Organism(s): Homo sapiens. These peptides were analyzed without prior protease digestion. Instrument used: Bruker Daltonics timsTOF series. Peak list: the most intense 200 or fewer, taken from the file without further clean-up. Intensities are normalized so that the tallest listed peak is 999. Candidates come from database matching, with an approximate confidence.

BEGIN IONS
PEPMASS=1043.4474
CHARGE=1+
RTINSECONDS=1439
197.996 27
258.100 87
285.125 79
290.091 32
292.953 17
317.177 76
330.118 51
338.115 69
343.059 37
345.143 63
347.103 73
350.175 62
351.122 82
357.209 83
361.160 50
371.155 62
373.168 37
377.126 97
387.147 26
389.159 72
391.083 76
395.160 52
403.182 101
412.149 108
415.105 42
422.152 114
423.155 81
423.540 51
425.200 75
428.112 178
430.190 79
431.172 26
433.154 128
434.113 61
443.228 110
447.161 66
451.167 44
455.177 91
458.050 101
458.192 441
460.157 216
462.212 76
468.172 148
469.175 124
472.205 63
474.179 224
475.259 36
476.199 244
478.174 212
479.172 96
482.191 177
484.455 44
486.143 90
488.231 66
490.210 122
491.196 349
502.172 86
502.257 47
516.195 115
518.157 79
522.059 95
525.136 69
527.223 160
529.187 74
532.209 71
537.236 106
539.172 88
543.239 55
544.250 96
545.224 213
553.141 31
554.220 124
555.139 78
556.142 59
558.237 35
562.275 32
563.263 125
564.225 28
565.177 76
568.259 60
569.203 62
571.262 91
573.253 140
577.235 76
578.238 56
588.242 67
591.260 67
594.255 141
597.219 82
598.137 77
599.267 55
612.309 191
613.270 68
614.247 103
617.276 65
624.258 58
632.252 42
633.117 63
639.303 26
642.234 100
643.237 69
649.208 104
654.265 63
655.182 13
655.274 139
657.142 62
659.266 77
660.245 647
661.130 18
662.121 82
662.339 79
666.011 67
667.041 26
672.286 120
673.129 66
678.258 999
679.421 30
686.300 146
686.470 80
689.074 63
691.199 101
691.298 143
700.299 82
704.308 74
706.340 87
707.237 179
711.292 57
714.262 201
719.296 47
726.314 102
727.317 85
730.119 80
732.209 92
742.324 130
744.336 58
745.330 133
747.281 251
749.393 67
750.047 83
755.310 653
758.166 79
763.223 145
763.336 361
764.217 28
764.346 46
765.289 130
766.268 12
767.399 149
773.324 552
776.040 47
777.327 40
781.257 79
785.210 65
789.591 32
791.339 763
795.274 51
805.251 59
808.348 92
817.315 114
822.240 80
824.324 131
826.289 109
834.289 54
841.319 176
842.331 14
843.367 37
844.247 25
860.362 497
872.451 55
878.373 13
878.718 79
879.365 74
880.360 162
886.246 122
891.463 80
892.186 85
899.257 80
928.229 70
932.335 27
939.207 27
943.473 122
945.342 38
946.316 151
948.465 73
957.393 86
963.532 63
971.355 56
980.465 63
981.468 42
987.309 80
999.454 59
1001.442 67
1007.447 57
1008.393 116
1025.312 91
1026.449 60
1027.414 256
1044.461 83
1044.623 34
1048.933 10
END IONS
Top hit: AETSSSDISF
Match confidence: almost certain, 99%
Runners-up: none
Chemical formula: C43H66N10O20
Calculated monoisotopic mass: 1042.4455 Da
Share of listed intensity explained: 25%
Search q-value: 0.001
Source protein: Deoxynucleotidyltransferase terminal-interacting protein 2 (DNTTIP2, Q5QJE6)
Protein positions: 186-195
Peaks accounted for: int. SSSD at 377.126, int. SSDI at 403.182, b5-H2O+ at 458.192, b5+ at 476.199, b6-H2O+ at 545.224, y5+ at 568.259, b7-H2O+ at 660.245, b7+ at 678.258, y7+ at 742.324, a8+ at 763.336, a8+ 13C at 764.346, b8-H2O+ at 773.324, b8+ at 791.339, y8+ at 843.367, b9-H2O+ at 860.362, b9+ at 878.373